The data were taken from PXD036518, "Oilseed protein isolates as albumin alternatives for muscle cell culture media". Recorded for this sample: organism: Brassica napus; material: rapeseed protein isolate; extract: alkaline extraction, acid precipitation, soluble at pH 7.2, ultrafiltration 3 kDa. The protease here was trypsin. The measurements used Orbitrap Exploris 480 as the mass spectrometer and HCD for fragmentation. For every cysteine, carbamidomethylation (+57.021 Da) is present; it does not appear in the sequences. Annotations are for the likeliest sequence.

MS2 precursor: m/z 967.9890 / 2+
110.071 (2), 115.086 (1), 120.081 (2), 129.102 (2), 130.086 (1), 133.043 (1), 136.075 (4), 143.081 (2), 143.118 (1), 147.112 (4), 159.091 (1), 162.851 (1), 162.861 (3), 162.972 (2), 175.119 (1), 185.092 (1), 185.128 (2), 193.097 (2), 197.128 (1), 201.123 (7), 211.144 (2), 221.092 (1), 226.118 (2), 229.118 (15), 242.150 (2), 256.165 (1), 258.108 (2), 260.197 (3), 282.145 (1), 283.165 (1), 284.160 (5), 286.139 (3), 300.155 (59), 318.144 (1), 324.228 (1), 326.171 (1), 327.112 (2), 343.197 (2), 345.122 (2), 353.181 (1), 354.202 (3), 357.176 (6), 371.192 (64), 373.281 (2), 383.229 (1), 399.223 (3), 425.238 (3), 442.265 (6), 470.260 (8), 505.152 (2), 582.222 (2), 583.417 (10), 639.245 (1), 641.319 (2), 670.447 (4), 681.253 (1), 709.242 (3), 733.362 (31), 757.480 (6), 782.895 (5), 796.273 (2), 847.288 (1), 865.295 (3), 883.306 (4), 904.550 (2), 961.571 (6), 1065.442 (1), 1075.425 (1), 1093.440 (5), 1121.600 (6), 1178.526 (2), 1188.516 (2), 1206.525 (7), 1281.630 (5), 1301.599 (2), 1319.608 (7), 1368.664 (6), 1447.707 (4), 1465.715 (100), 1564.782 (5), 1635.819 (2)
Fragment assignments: y1 +K 147.11; y2 +I 260.20; y3 +L 373.28; y5 +PL 583.42; y6 +S 670.45; y7 +S 757.48; y8 +F 904.55; y9 +G 961.57; y10 +C 1121.60; y11 +C 1281.63; y11(2+) 641.32; y12 +S 1368.66; y13 +P 1465.72; y13(2+) 733.36; y14 +V 1564.78; y14(2+) 782.90; y15 +A 1635.82; b2 +DL 229.12; b3 +A 300.16; b4 +A 371.19; b5 +V 470.26; y1-H2O 129.10; y1-NH3 130.09; y13-H2O 1447.71; b3-H2O 282.15; b4-H2O 353.18; a2 201.12; a4 343.20; a5 442.27; int AA-CO 115.09; int AA 143.08; int PS 185.09; int LA 185.13; int VP 197.13; int PL 211.14; int AAV 242.15; int LAA 256.17; int VPS 284.16; int PLL 324.23; int PSC-H2O 327.11; int PSC 345.12; int PSCC 505.15; int PSCCGF 709.24; imm F 120.08; imm C(cam) 133.04
Shortlist:
  DLAAVPSCCGFSSPLLIK (high)
Modified residues: only the fixed ones | Theoretical neutral mass: 1933.9642 Da | Mass error: -0.4 ppm | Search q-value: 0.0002 | Neutral mass: 1933.963 Da | Order not shown by the fragments: D1-L2, P14-L15